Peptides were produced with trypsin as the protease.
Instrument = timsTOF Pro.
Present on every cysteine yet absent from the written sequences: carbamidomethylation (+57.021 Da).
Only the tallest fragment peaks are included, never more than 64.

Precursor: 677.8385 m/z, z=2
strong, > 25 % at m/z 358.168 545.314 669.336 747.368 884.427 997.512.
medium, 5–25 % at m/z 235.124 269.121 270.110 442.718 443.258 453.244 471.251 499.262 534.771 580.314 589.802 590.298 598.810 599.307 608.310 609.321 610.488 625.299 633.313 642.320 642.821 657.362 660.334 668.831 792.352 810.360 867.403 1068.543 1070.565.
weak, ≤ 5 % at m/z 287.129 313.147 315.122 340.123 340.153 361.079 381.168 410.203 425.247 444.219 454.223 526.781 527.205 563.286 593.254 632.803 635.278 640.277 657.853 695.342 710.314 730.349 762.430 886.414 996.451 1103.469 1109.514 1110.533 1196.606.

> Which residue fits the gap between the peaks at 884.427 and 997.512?
Measured gap 113.085 versus residue mass 113.084: a match to leucine or isoleucine (L/I).

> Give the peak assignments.
269.121 → b(3)-H2O
270.110 → b(3)-NH3
287.129 → b(3)
340.123 → internal HSD
340.153 → b(4)-H2O
358.168 → b(4)
442.718 → y(7)++
443.258 → a(5)
453.244 → b(5)-H2O
454.223 → b(5)-NH3
471.251 → b(5)
499.262 → y(8)++
534.771 → y(9)++
545.314 → y(4)
580.314 → a(6)
589.802 → y(10)-H2O++
590.298 → b(6)-H2O
598.810 → y(10)++
608.310 → b(6)
633.313 → y(11)-H2O++
642.320 → y(11)++
660.334 → y(5)
668.831 → precursor-H2O++
669.336 → precursor-NH3++
695.342 → b(7)
730.349 → y(6)-NH3
747.368 → y(6)
792.352 → b(8)-H2O
810.360 → b(8)
867.403 → y(7)-NH3
884.427 → y(7)
996.451 → b(9)
997.512 → y(8)
1068.543 → y(9)
1109.514 → b(10)
1196.606 → y(10)

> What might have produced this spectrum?
ASQALHSDWLAR
Chance of being right: 0.99